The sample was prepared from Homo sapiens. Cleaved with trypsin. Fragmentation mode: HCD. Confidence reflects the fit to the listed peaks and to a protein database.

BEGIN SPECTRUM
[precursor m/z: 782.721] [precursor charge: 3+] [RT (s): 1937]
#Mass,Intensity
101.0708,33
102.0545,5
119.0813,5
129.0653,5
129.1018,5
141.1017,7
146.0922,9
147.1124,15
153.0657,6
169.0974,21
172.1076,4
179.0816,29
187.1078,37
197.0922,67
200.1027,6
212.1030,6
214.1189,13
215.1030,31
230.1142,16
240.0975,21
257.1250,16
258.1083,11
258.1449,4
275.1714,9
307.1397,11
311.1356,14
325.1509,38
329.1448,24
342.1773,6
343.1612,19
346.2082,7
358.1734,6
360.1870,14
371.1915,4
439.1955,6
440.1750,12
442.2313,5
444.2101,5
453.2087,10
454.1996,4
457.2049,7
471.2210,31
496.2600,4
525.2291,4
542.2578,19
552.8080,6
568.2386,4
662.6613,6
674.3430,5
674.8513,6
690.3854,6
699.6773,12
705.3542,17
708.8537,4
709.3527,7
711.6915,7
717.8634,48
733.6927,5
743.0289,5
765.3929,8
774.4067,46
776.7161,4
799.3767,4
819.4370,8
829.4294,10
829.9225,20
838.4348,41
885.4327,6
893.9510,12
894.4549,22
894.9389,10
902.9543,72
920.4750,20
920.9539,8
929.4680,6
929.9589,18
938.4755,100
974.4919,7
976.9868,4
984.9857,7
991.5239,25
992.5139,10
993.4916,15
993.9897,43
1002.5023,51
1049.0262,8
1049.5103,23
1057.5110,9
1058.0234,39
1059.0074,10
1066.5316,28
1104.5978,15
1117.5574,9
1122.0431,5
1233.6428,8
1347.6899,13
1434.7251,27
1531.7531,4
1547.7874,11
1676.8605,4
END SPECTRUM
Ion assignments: 101.0708 (immonium Q); 102.0545 (immonium E); 129.1018 (y1-H2O); 147.1124 (y1); 172.1076 (internal-QA-CO); 187.1078 (a2); 197.0922 (b2-H2O); 200.1027 (internal-QA); 212.1030 (internal-TQ-H2O); 215.1030 (b2); 230.1142 (internal-TQ); 240.0975 (internal-EQ-H2O); 257.1250 (internal-QQ); 258.1083 (internal-EQ); 258.1449 (y2-NH3); 275.1714 (y2); 311.1356 (internal-QAE-H2O); 325.1509 (b3-H2O); 329.1448 (internal-QAE); 343.1612 (b3); 346.2082 (y3); 358.1734 (internal-TQQ); 371.1915 (internal-EQL); 442.2313 (internal-AEQL); 444.2101 (internal-LSNE); 453.2087 (b4-H2O); 454.1996 (b4-NH3); 457.2049 (internal-QQAE); 471.2210 (b4); 496.2600 (y9++); 525.2291 (b5-NH3); 542.2578 (b5); 552.8080 (y10++); 674.3430 (y12++); 690.3854 (y6); 708.8537 (y13-H2O++); 709.3527 (y13-NH3++); 717.8634 (y13++); 765.3929 (y14-H2O++); 774.4067 (y14++); 776.7161 (parent-H2O+++); 819.4370 (y7); 829.4294 (y15-H2O++); 829.9225 (y15-NH3++); 838.4348 (y15++); 893.9510 (y16-H2O++); 894.4549 (y16-NH3++); 902.9543 (y16++); 920.4750 (y8); 929.4680 (y17-H2O++); 929.9589 (y17-NH3++); 938.4755 (y17++); 974.4919 (y9-NH3); 991.5239 (y9); 993.4916 (y18-H2O++); 993.9897 (y18-NH3++); 1002.5023 (y18++); 1057.5110 (y19-H2O++); 1058.0234 (y19-NH3++); 1066.5316 (y19++); 1104.5978 (y10); 1233.6428 (y11); 1347.6899 (y12); 1434.7251 (y13); 1547.7874 (y14)
Peptide: [Acetyl]-ATQQAEQLSNELATERSTAQK, probability 99%
Modifications: acetylation on the N-terminus
Chemical formula: C95H160N30O39
Theoretical neutral mass: 2345.1459 Da
Matched intensity: 80%
Bond coverage: 17 of 20
Protein's organism: Homo sapiens
Precursor neutral mass: 2345.141 Da
Order not fixed by the main ion series: A1-T2, R16-T18